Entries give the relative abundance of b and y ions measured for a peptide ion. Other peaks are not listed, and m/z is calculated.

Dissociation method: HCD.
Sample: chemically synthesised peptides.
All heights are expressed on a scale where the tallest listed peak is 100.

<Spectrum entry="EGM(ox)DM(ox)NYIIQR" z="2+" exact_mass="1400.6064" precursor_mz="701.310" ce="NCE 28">
<x>175.119 187.071 303.178 334.107 416.262 449.134 477.247 529.346 534.761 596.169 608.278 636.789 692.409 710.212 806.452 873.275 953.487 986.359 1068.514 1099.443 1215.550 1227.502</x>
<abundance>29.5 1.5 71.8 5.2 100.0 1.7 1.4 55.0 1.8 2.0 7.8 3.1 24.8 1.3 29.5 3.3 8.6 2.9 15.4 1.4 0.3 0.6</abundance>
<ion>"y1" "b2" "y2" "b3" "y3" "b4" "y7²⁺" "y4" "y8²⁺" "b5" "y9²⁺" "y10²⁺" "y5" "b6" "y6" "b7" "y7" "b8" "y8" "b9" "y9" "b10"</ion>
</Spectrum>

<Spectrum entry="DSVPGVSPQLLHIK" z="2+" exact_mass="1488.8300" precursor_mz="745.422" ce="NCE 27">
<x>147.113 203.066 260.197 302.135 397.256 399.187 424.771 456.209 468.287 510.340 517.821 546.332 555.277 594.859 623.424 642.309 644.393 687.909 751.482 848.535 935.567 980.505 1034.636 1091.657 1093.589 1188.710 1230.648 1287.778 1343.732</x>
<abundance>1.3 3.6 1.5 1.9 2.9 0.4 0.7 0.8 0.9 1.5 0.7 1.1 1.1 100.0 0.8 0.4 3.2 0.1 0.3 8.0 9.1 0.1 1.1 2.7 0.1 14.6 0.2 0.1 0.2</abundance>
<ion>"y1" "b2" "y2" "b3" "y3" "b4" "y7²⁺" "b5" "y8²⁺" "y4" "y9²⁺" "y10²⁺" "b6" "y11²⁺" "y5" "b7" "y12²⁺" "y13²⁺" "y6" "y7" "y8" "b10" "y9" "y10" "b11" "y11" "b12" "y12" "b13"</ion>
</Spectrum>

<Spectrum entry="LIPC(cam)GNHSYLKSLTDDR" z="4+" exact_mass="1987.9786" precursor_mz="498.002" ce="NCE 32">
<x>175.119 227.175 290.146 405.173 417.719 474.261 502.583 506.221 555.793 555.927 588.277 599.309 619.305 667.839 706.337 724.860 753.371 833.386 947.516 1110.579 1197.611</x>
<abundance>24.8 26.0 49.7 6.7 9.8 2.7 1.8 28.6 6.2 9.0 100.0 10.4 15.8 5.1 54.4 2.4 22.7 31.4 7.7 4.2 3.1</abundance>
<ion>"y1" "b2" "y2" "y3" "y7²⁺" "y8²⁺" "y13³⁺" "y4" "y9²⁺" "y14³⁺" "y15³⁺" "y10²⁺" "y5" "y11²⁺" "y6" "y12²⁺" "y13²⁺" "y14²⁺" "y8" "y9" "y10"</ion>
</Spectrum>